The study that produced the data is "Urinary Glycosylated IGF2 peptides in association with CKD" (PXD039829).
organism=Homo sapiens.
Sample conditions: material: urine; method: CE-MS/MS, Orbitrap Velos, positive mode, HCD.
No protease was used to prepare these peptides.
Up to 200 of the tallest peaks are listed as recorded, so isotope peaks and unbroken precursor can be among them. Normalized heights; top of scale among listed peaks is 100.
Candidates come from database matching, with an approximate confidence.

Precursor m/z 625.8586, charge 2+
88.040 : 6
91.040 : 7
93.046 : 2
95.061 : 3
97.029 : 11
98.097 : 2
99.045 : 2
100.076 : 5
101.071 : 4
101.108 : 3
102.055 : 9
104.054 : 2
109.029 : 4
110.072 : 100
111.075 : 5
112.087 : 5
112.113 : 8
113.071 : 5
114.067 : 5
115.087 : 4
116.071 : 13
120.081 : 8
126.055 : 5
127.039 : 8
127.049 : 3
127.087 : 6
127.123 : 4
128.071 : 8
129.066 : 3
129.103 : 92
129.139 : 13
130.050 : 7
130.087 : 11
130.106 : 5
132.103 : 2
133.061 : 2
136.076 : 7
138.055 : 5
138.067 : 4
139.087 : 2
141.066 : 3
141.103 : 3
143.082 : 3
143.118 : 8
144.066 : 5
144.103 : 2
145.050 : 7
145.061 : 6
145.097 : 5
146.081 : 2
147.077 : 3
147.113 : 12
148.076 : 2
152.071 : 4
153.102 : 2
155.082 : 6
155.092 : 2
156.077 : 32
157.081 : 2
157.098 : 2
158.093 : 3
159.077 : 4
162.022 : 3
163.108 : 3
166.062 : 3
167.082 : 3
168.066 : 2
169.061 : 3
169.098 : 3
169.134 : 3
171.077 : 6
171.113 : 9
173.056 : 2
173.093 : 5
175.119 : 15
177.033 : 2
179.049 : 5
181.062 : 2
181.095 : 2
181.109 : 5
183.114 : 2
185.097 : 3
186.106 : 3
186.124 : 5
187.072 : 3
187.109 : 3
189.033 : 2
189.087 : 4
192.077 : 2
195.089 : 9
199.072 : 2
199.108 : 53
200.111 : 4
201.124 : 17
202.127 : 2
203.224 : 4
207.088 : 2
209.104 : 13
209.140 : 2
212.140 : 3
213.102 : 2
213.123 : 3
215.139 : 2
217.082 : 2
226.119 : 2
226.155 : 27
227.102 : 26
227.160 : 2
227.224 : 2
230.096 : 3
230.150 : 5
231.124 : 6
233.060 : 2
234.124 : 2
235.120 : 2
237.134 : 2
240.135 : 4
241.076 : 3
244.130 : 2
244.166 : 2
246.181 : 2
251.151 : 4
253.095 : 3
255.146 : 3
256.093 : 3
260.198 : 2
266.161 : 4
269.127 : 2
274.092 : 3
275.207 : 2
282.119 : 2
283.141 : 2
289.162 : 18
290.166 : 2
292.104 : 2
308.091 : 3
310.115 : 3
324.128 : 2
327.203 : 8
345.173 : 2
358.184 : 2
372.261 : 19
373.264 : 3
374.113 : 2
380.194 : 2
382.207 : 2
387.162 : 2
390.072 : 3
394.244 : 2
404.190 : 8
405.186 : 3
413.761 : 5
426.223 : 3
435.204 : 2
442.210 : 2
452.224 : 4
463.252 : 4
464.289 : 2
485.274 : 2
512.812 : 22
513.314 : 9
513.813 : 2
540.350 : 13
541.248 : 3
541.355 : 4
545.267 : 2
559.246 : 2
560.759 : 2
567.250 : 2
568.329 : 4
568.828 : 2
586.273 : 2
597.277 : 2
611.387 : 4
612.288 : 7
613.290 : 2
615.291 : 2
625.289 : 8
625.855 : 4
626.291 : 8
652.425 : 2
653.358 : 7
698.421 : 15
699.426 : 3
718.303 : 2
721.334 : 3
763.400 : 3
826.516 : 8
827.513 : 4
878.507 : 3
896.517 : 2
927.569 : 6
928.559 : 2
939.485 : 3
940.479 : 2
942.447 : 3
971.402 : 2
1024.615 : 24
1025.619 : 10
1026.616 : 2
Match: PEPTKSAPAPKK
ID confidence: secure, 99%
Theoretical neutral mass: 1249.7030 Da; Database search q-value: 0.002; Species: Homo sapiens; Observed mass: 1249.703 Da; Order not shown by the fragments: P1-E2, P8-A9
Interpreted peaks: y1 (147.113), y2 (275.207), y3 (372.261), y5 (540.350), y6 (611.387), y7 (698.421), y8 (826.516), y8²⁺ (413.761), y9 (927.569), y9²⁺ (464.289), y10 (1024.615), y10²⁺ (512.812), b2 (227.102), y1-H2O (129.103), y1-NH3 (130.087), y11-H2O²⁺ (568.329), a2 (199.108), p²⁺ (625.855), int(APA) (240.135), int(PTK) (327.203), int(PAPK) (394.244), int(PTKSA) (485.274), K immonium (101.108), E immonium (102.055), a2+i (200.111), y3+i (373.264), y10²⁺+i (513.314), y10²⁺+2i (513.813), y5+i (541.355), y11-H2O²⁺+i (568.828), y7+i (699.426), y8+i (827.513), y10+i (1025.619), y10+2i (1026.616)